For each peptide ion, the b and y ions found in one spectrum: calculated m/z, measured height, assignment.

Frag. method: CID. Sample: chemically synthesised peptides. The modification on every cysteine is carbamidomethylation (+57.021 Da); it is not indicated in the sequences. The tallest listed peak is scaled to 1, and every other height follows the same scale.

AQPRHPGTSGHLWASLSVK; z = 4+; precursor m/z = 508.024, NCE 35
610.664 1.00 <y(17)^3+>;
480.593 0.47 <y(14)^3+>;
604.366 0.18 <y(6)>;
590.316 0.17 <b(5)>;
563.779 0.15 <b(11)^2+>;
499.588 0.15 <b(14)^3+>;
790.446 0.12 <y(7)>;
620.321 0.07 <b(12)^2+>;
452.269 0.06 <y(8)^2+>;
413.883 0.05 <b(12)^3+>;
475.909 0.05 <b(13)^3+>;
520.798 0.04 <y(9)^2+>;
200.103 0.04 <b(2)>;
720.386 0.03 <y(14)^2+>;
466.738 0.03 <b(9)^2+>;
376.188 0.03 <b(11)^3+>;
533.329 0.03 <y(5)>;
495.249 0.03 <b(10)^2+>;
643.349 0.03 <y(12)^2+>;
395.552 0.02 <y(11)^3+>;
671.859 0.02 <y(13)^2+>;
453.257 0.02 <b(4)>;
578.313 0.02 <y(16)^3+>;
592.825 0.02 <y(11)^2+>;
423.222 0.01 <b(8)^2+>;
595.304 0.01 <b(17)^3+>;
903.530 0.01 <y(8)>;
446.297 0.01 <y(4)>;
792.395 0.01 <b(15)^2+>;
687.369 0.01 <b(6)>;
788.915 0.01 <y(15)^2+>;
295.662 0.01 <b(5)^2+>;
713.360 0.01 <b(13)^2+>;
566.294 0.01 <b(16)^3+>;
372.699 0.01 <b(7)^2+>;
628.327 0.01 <b(18)^3+>;
429.235 0.01 <y(12)^3+>;
344.188 0.01 <b(6)^2+>;
227.132 0.01 <b(4)^2+>;
526.279 0.01 <y(15)^3+>;
333.213 0.01 <y(3)>;
448.242 0.01 <y(13)^3+>;
246.181 0.01 <y(2)>;
311.495 0.01 <b(9)^3+>;
845.438 0.01 <b(8)>;
147.113 0.01 <y(1)>;
989.491 0.01 <b(10)>;
229.794 0.01 <b(6)^3+>;
347.534 0.01 <y(9)^3+>;
297.156 0.01 <b(3)>;
1184.642 0.01 <y(11)>;
1342.711 0.01 <y(13)>;
197.443 0.01 <b(5)^3+>;
330.502 0.01 <b(10)^3+>;
915.492 0.01 <y(17)^2+>;
1040.589 0.01 <y(9)>

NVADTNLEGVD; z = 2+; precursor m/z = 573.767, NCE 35
914.421 1.00 <b(9)>;
1013.490 0.87 <b(10)>;
857.400 0.50 <b(8)>;
728.357 0.34 <b(7)>;
646.304 0.33 <y(6)>;
501.230 0.33 <b(5)>;
419.177 0.31 <y(4)>;
532.261 0.18 <y(5)>;
290.135 0.18 <y(3)>;
747.352 0.16 <y(7)>;
615.273 0.14 <b(6)>;
400.183 0.12 <b(4)>;
862.379 0.12 <y(8)>;
214.119 0.10 <b(2)>;
1032.484 0.07 <y(10)>;
933.416 0.06 <y(9)>;
233.113 0.06 <y(2)>;
285.156 0.06 <b(3)>

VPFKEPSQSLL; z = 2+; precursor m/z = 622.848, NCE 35
573.314 1.00 <y(10)^2+>;
557.301 0.93 <b(10)^2+>;
500.759 0.17 <b(9)^2+>;
1048.567 0.15 <y(9)>;
601.334 0.14 <b(5)>;
644.361 0.13 <y(6)>;
913.478 0.11 <b(8)>;
1000.510 0.10 <b(9)>;
901.499 0.09 <y(8)>;
245.186 0.07 <y(2)>;
472.292 0.06 <b(4)>;
524.787 0.04 <y(9)^2+>;
773.404 0.03 <y(7)>;
344.197 0.03 <b(3)>;
457.243 0.03 <b(8)^2+>;
197.128 0.02 <b(2)>;
785.419 0.02 <b(7)>;
332.218 0.02 <y(3)>;
1113.594 0.02 <b(10)>;
1145.620 0.02 <y(10)>;
698.387 0.02 <b(6)>;
451.253 0.01 <y(8)^2+>;
460.277 0.01 <y(4)>;
349.697 0.01 <b(6)^2+>;
393.213 0.01 <b(7)^2+>;
301.171 0.01 <b(5)^2+>

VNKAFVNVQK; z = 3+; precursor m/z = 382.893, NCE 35
524.301 1.00 <y(9)^2+>;
467.279 0.35 <y(8)^2+>;
488.283 0.29 <y(4)>;
374.240 0.10 <y(3)>;
560.319 0.08 <b(5)>;
330.197 0.08 <b(6)^2+>;
367.713 0.06 <y(6)^2+>;
294.179 0.06 <y(5)^2+>;
587.351 0.05 <y(5)>;
214.119 0.05 <b(2)>;
244.645 0.03 <y(4)^2+>;
275.171 0.03 <y(2)>;
805.457 0.03 <y(7)>;
659.388 0.03 <b(6)>;
147.113 0.03 <y(1)>;
280.663 0.02 <b(5)^2+>;
436.753 0.02 <b(8)^2+>;
734.420 0.02 <y(6)>;
342.214 0.01 <b(3)>;
500.782 0.01 <b(9)^2+>;
413.251 0.01 <b(4)>;
773.430 0.01 <b(7)>;
207.129 0.01 <b(4)^2+>;
403.232 0.01 <y(7)^2+>;
187.624 0.01 <y(3)^2+>;
872.499 0.01 <b(8)>;
387.219 0.01 <b(7)^2+>;
171.610 0.01 <b(3)^2+>

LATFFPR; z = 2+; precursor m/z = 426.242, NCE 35
667.356 1.00 <y(5)>;
334.182 0.40 <y(5)^2+>;
185.128 0.39 <b(2)>;
419.240 0.34 <y(3)>;
566.309 0.25 <y(4)>;
286.176 0.14 <b(3)>;
272.172 0.09 <y(2)>;
738.393 0.07 <y(6)>;
580.313 0.04 <b(5)>;
175.119 0.03 <y(1)>;
369.700 0.02 <y(6)^2+>;
677.366 0.02 <b(6)>;
433.245 0.01 <b(4)>;
283.658 0.01 <y(4)^2+>

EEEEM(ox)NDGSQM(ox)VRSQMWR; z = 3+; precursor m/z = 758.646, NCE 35
805.862 1.00 <y(13)^2+>;
691.327 0.88 <y(11)^2+>;
879.379 0.70 <y(14)^2+>;
943.901 0.39 <y(15)^2+>;
1008.422 0.38 <y(16)^2+>;
619.300 0.31 <y(9)^2+>;
432.219 0.30 <y(6)^2+>;
555.271 0.24 <y(8)^2+>;
662.816 0.24 <y(10)^2+>;
481.753 0.15 <y(7)^2+>;
707.329 0.12 <y(5)>;
664.213 0.10 <b(5)>;
259.092 0.09 <b(2)>;
620.297 0.08 <y(4)>;
388.135 0.08 <b(3)>;
893.283 0.06 <b(7)>;
492.239 0.06 <y(3)>;
784.304 0.05 <b(13)^2+>;
517.178 0.05 <b(4)>;
1037.336 0.04 <b(9)>;
962.499 0.04 <y(7)>;
361.198 0.04 <y(2)>;
827.820 0.03 <b(14)^2+>;
950.304 0.02 <b(8)>;
863.430 0.02 <y(6)>;
354.168 0.02 <y(5)^2+>;
778.256 0.02 <b(6)>;
957.369 0.02 <b(16)^2+>;
1109.534 0.01 <y(8)>;
1312.430 0.01 <b(11)>;
1165.395 0.01 <b(10)>;
1324.625 0.01 <y(10)>;
1411.499 0.01 <b(12)>

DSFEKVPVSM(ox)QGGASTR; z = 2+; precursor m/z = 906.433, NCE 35
1106.526 1.00 <y(11)>;
706.341 0.44 <b(6)>;
848.920 0.16 <y(16)^2+>;
1205.594 0.16 <y(12)>;
479.177 0.07 <b(4)>;
607.272 0.06 <b(5)>;
667.348 0.04 <y(13)^2+>;
1333.689 0.02 <y(13)>;
805.404 0.02 <y(15)^2+>;
553.767 0.02 <y(11)^2+>;
676.337 0.01 <y(7)>;
823.373 0.01 <y(8)>;
548.279 0.01 <y(6)>;
731.870 0.01 <y(14)^2+>;
1009.473 0.01 <y(10)>;
350.135 0.01 <b(3)>;
803.393 0.01 <b(7)>;
603.301 0.01 <y(12)^2+>;
1449.668 0.01 <b(14)>;
989.494 0.01 <b(9)>;
910.405 0.01 <y(9)>;
363.199 0.01 <y(3)>;
1264.588 0.01 <b(11)>;
1136.529 0.01 <b(10)>;
491.257 0.01 <y(5)>;
1637.748 0.01 <b(16)>;
434.236 0.01 <y(4)>;
1462.732 0.01 <y(14)>;
1536.700 0.01 <b(15)>;
1378.631 0.01 <b(13)>;
1321.609 0.01 <b(12)>;
455.706 0.01 <y(9)^2+>;
661.308 0.01 <b(12)^2+>;
819.377 0.01 <b(16)^2+>;
725.338 0.01 <b(14)^2+>;
505.240 0.01 <y(10)^2+>;
495.251 0.01 <b(9)^2+>;
276.167 0.01 <y(2)>;
412.190 0.01 <y(8)^2+>;
1609.800 0.01 <y(15)>

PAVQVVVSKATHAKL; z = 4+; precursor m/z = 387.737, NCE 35
477.790 1.00 <y(9)^2+>;
495.293 0.45 <b(5)>;
527.324 0.35 <y(10)^2+>;
428.256 0.21 <y(8)^2+>;
490.300 0.18 <b(10)^2+>;
351.885 0.13 <y(10)^3+>;
396.224 0.12 <b(4)>;
318.863 0.11 <y(9)^3+>;
594.361 0.07 <b(6)>;
576.859 0.06 <y(11)^2+>;
460.617 0.05 <y(13)^3+>;
484.296 0.04 <y(14)^3+>;
472.949 0.03 <b(14)^3+>;
331.234 0.03 <y(3)>;
640.378 0.03 <y(6)>;
256.829 0.03 <y(7)^3+>;
234.650 0.02 <y(4)^2+>;
132.102 0.02 <y(1)>;
169.097 0.02 <b(2)>;
285.174 0.02 <y(5)^2+>;
285.840 0.01 <y(8)^3+>;
406.572 0.01 <b(12)^3+>;
430.251 0.01 <b(13)^3+>;
268.166 0.01 <b(3)>;
260.197 0.01 <y(2)>;
320.692 0.01 <y(6)^2+>;
156.769 0.01 <y(4)^3+>;
569.341 0.01 <y(5)>;
427.594 0.01 <y(12)^3+>;
693.429 0.01 <b(7)>;
855.505 0.01 <y(8)>;
768.473 0.01 <y(7)>;
214.131 0.01 <y(6)^3+>;
979.594 0.01 <b(10)>

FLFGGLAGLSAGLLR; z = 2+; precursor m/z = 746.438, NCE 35
616.362 1.00 <y(13)^2+>;
616.378 1.00 <y(6)>;
786.483 0.63 <y(8)>;
529.346 0.45 <y(5)>;
857.520 0.43 <y(9)>;
729.462 0.35 <y(7)>;
706.392 0.32 <b(7)>;
963.530 0.23 <b(10)>;
458.309 0.21 <y(4)>;
635.355 0.21 <b(6)>;
876.498 0.20 <b(9)>;
1084.647 0.20 <y(12)>;
1231.716 0.13 <y(13)>;
1027.626 0.11 <y(11)>;
1034.567 0.11 <b(11)>;
1317.757 0.09 <b(14)>;
970.604 0.08 <y(10)>;
763.414 0.06 <b(8)>;
522.271 0.05 <b(5)>;
261.160 0.05 <b(2)>;
672.904 0.05 <y(14)^2+>;
288.203 0.04 <y(2)>;
401.287 0.04 <y(3)>;
1204.672 0.04 <b(13)>;
408.228 0.04 <b(3)>;
1091.588 0.03 <b(12)>;
465.250 0.02 <b(4)>;
514.317 0.02 <y(11)^2+>;
485.806 0.01 <y(10)^2+>;
429.264 0.01 <y(9)^2+>;
365.235 0.01 <y(7)^2+>

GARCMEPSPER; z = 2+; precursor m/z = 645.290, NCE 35
585.299 1.00 <y(5)>;
705.281 0.88 <b(6)>;
1115.461 0.23 <b(10)>;
889.365 0.15 <b(8)>;
1005.413 0.11 <y(8)>;
576.238 0.09 <b(5)>;
714.342 0.08 <y(6)>;
845.382 0.08 <y(7)>;
285.167 0.05 <b(3)>;
581.261 0.05 <y(9)^2+>;
401.214 0.05 <y(3)>;
401.670 0.05 <b(7)^2+>;
802.333 0.03 <b(7)>;
488.246 0.02 <y(4)>;
616.779 0.02 <y(10)^2+>;
445.186 0.02 <b(8)^2+>;
445.198 0.02 <b(4)>;
558.234 0.01 <b(10)^2+>;
503.210 0.01 <y(8)^2+>;
293.153 0.01 <y(5)^2+>;
353.144 0.01 <b(6)^2+>;
986.418 0.01 <b(9)>;
493.713 0.01 <b(9)^2+>;
1161.514 0.01 <y(9)>;
304.162 0.01 <y(2)>;
423.195 0.01 <y(7)^2+>

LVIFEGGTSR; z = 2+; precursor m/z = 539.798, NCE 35
866.437 1.00 <y(8)>;
753.353 0.66 <y(7)>;
433.722 0.38 <y(8)^2+>;
477.242 0.37 <y(5)>;
213.160 0.37 <b(2)>;
606.284 0.28 <y(6)>;
602.355 0.18 <b(5)>;
326.244 0.17 <b(3)>;
473.312 0.10 <b(4)>;
420.220 0.08 <y(4)>;
659.376 0.05 <b(6)>;
262.151 0.04 <y(2)>;
363.199 0.04 <y(3)>;
716.398 0.03 <b(7)>;
817.445 0.02 <b(8)>;
483.256 0.02 <y(9)^2+>;
965.505 0.02 <y(9)>;
904.477 0.01 <b(9)>;
175.119 0.01 <y(1)>;
377.180 0.01 <y(7)^2+>;
303.646 0.01 <y(6)^2+>;
239.124 0.01 <y(5)^2+>

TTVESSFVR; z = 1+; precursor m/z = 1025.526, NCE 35
595.320 1.00 <y(5)>;
421.256 0.08 <y(3)>;
823.431 0.06 <y(7)>;
508.288 0.06 <y(4)>;
724.362 0.05 <y(6)>;
752.346 0.04 <b(7)>;
431.214 0.04 <b(4)>;
924.479 0.03 <y(8)>;
605.278 0.03 <b(6)>;
518.246 0.02 <b(5)>;
851.415 0.01 <b(8)>;
302.171 0.01 <b(3)>

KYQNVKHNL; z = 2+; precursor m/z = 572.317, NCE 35
506.770 1.00 <b(8)^2+>;
761.430 0.91 <b(6)>;
383.204 0.86 <y(3)>;
508.270 0.75 <y(8)^2+>;
633.336 0.38 <b(5)>;
511.299 0.34 <y(4)>;
1015.532 0.22 <y(8)>;
246.145 0.21 <y(2)>;
852.469 0.15 <y(7)>;
724.410 0.14 <y(6)>;
449.748 0.12 <b(7)^2+>;
898.489 0.12 <b(7)>;
292.166 0.09 <b(2)>;
420.224 0.06 <b(3)>;
610.367 0.06 <y(5)>;
534.267 0.02 <b(4)>;
426.738 0.02 <y(7)^2+>;
362.709 0.01 <y(6)^2+>

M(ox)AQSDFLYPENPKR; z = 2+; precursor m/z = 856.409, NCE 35
740.405 1.00 <y(6)>;
903.468 0.37 <y(7)>;
1163.621 0.18 <y(9)>;
972.413 0.18 <b(8)>;
1016.552 0.12 <y(8)>;
514.310 0.09 <y(4)>;
1365.680 0.08 <y(11)>;
809.350 0.08 <b(7)>;
549.197 0.06 <b(5)>;
400.267 0.05 <y(3)>;
1278.648 0.04 <y(10)>;
347.138 0.04 <b(3)>;
747.373 0.04 <y(12)^2+>;
696.266 0.02 <b(6)>;
643.352 0.02 <y(5)>;
1198.509 0.02 <b(10)>;
1312.551 0.02 <b(11)>;
1493.738 0.01 <y(12)>;
582.314 0.01 <y(9)^2+>;
1537.699 0.01 <b(13)>;
782.891 0.01 <y(13)^2+>;
434.170 0.01 <b(4)>;
452.238 0.01 <y(7)^2+>;
683.344 0.01 <y(11)^2+>;
508.780 0.01 <y(8)^2+>;
1564.775 0.01 <y(13)>;
303.214 0.01 <y(2)>;
639.828 0.01 <y(10)^2+>;
769.353 0.01 <b(13)^2+>;
1069.466 0.01 <b(9)>;
1409.604 0.01 <b(12)>